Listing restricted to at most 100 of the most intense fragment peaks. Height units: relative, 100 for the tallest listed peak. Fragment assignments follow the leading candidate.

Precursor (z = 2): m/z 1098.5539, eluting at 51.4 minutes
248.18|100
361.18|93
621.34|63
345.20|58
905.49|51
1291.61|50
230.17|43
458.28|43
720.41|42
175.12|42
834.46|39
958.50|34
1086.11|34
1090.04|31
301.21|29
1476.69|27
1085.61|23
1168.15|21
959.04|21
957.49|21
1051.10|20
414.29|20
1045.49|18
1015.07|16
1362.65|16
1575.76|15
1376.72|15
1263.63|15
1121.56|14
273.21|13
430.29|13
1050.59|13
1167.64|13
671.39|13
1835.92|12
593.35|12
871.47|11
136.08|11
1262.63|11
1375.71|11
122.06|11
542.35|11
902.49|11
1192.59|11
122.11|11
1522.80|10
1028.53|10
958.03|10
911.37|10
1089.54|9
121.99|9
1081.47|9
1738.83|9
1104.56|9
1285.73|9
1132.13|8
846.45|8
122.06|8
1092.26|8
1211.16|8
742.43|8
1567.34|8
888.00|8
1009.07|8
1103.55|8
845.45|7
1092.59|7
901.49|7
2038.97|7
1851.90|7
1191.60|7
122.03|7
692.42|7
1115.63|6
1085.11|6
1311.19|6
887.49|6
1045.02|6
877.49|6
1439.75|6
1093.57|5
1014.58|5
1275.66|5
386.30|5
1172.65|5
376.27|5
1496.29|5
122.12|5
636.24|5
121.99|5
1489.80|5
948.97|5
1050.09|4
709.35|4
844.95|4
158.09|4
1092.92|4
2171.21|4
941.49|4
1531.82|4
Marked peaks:
136.08: imm Y
158.09: y1-NH3
175.12: y1
230.17: cleaved tag
345.20: b1
361.18: y3
430.29: a2
458.28: b2
593.35: a3
621.34: b3
636.24: y5
692.42: a4
720.41: b4
834.46: b5
877.49: a6
905.49: b6
911.37: y7
1081.47: y9
1089.54: parent-H2O++
1090.04: parent-NH3++
1115.63: b8
1172.65: b9
1285.73: b10
1291.61: y11
1362.65: y12
1476.69: y13
1575.76: y14
1738.83: y15
1835.92: b14
1851.90: y16
Candidates:
1) (+229.16)-DLYVNAPLGIFQC(+57.02)DGER (99%)
Formula: C94[13C]4H151N24[15N]O30S | Monoisotopic mass: 2195.0884 Da | Precursor mass error: +2.2 ppm | Explained intensity: 48% | Bonds covered: 12 of 16 | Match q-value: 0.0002 | Order not shown by the fragments: P7-L8, F11-Q12, C13-D14, G15-E16

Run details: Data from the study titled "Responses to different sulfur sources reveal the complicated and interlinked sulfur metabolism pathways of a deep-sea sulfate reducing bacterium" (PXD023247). Sample: Oceanidesulfovibrio marinus. Sample conditions: run type: fraction series; strain: CS1; material: cells. The proteins underwent trypsin digestion. Mass spectrometer Q Exactive Plus, fragmentation HCD.